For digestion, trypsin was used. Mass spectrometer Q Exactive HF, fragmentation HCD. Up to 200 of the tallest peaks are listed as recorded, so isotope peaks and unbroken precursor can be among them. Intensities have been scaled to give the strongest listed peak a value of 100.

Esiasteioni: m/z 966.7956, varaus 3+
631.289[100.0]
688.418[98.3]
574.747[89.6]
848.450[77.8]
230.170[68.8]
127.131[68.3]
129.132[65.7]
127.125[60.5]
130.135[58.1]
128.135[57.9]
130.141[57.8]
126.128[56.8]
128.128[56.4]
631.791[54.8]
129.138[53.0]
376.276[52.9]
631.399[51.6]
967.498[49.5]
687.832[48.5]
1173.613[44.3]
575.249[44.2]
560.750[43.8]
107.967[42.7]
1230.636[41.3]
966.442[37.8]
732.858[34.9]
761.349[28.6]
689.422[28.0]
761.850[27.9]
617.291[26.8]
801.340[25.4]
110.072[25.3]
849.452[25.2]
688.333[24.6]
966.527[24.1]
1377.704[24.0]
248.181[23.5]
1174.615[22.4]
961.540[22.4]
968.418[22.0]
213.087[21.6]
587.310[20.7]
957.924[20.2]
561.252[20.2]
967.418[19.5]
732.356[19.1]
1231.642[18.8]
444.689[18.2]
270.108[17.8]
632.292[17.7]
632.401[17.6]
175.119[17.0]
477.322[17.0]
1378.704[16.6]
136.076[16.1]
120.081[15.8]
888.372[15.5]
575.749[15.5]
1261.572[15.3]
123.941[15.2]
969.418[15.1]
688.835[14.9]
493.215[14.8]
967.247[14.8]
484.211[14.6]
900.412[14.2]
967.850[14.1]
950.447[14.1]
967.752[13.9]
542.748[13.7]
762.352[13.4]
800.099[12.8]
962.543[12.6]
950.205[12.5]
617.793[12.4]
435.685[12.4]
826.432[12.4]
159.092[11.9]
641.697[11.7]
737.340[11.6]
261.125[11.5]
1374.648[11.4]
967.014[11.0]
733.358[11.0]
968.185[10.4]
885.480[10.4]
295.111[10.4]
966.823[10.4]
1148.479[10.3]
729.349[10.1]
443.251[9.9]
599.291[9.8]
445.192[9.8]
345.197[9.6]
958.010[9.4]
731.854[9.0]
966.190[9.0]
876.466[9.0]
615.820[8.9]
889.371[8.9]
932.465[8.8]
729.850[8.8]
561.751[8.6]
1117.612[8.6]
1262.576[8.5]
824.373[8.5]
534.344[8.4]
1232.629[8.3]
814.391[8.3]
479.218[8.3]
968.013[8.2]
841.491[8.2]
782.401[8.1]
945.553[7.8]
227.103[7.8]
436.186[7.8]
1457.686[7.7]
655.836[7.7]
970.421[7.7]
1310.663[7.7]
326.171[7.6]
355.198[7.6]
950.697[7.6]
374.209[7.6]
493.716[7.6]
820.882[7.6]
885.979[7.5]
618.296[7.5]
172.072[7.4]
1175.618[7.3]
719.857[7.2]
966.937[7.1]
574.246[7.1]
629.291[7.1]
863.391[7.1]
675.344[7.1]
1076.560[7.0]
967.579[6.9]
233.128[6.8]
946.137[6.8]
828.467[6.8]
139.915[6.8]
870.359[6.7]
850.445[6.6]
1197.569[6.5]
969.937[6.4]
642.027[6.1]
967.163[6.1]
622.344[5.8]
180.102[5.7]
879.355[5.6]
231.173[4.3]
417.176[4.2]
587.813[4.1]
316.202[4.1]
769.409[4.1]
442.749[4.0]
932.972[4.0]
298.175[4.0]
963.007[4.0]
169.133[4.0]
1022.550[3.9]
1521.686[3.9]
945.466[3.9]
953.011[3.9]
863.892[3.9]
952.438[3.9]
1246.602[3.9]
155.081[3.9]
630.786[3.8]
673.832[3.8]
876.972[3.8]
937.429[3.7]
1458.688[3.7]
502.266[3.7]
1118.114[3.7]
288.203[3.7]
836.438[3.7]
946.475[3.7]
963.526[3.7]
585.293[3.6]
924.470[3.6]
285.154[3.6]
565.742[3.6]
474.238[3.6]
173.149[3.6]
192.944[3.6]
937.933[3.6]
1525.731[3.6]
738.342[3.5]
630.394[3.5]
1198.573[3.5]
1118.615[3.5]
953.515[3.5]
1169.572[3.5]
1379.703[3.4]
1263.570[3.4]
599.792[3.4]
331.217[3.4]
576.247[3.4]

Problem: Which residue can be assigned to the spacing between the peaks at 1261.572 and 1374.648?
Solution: They sit 113.076 apart, and that matches leucine or isoleucine (L/I) (residue mass 113.084).

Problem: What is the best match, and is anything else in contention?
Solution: [TMT6plex]-DM[Oxidation]HGDSPYLLM[Oxidation]FGPDIC[Carbamidomethyl]GPGTK[TMT6plex]
Probability correct: 0.98

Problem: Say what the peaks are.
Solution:
631.289 b9^2
688.418 y5
574.747 b8^2
848.450 y6
230.170 cleaved tag
127.131 tag reporter
129.132 tag reporter
127.125 tag reporter
130.135 tag reporter
128.135 tag reporter
130.141 tag reporter
126.128 tag reporter
128.128 tag reporter
631.791 b9^2+i
129.138 tag reporter
376.276 y1
631.399 y4
687.832 b10^2
1173.613 y9
575.249 b8^2+i
1230.636 y10
761.349 b11^2
689.422 y5+i
761.850 b11^2+i
801.340 b5
110.072 imm. H
849.452 y6+i
688.333 b10^2+i
1377.704 y11
1174.615 y9+i
961.540 y7
213.087 int. PD
587.310 y9^2
1231.642 y10+i
444.689 b6^2
270.108 int. GPD
632.292 b9^2+2i
632.401 y4+i
477.322 y2
1378.704 y11+i
136.076 imm. Y
120.081 imm. F
888.372 b6
575.749 b8^2+2i
1261.572 b9
688.835 b10^2+2i
493.215 b7^2
484.211 b7-18^2
762.352 b11^2+2i
962.543 y7+i
435.685 b6-18^2
737.340 b5-64
261.125 int. PY
1374.648 b10
295.111 int. M[Oxidation]F
1148.479 b8
445.192 b6^2+i
345.197 b1
615.820 y10^2
889.371 b6+i
1262.576 b9+i
824.373 b6-64
534.344 y3
436.186 b6-18^2+i
1457.686 b11-64
1310.663 b10-64
326.171 int. PDI
374.209 int. PYL
493.716 b7^2+i
1175.618 y9+2i
629.291 b3
863.391 b13^2
1076.560 y8
233.128 int. PY-28
870.359 b6-18
1197.569 b9-64
231.173 cleaved tag+i
417.176 int. FGPD
587.813 y9^2+i
316.202 y4^2
1521.686 b11
945.466 prec-64^3
863.892 b13^2+i
155.081 int. GP
1458.688 b11-64+i
565.742 b8-18^2
738.342 b5-64+i
1198.573 b9-64+i
1379.703 y11+2i
1263.570 b9+2i
576.247 b8^2+3i

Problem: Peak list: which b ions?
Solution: b1, b3, b5, b6, b7, b8, b9, b10, b11 and b13.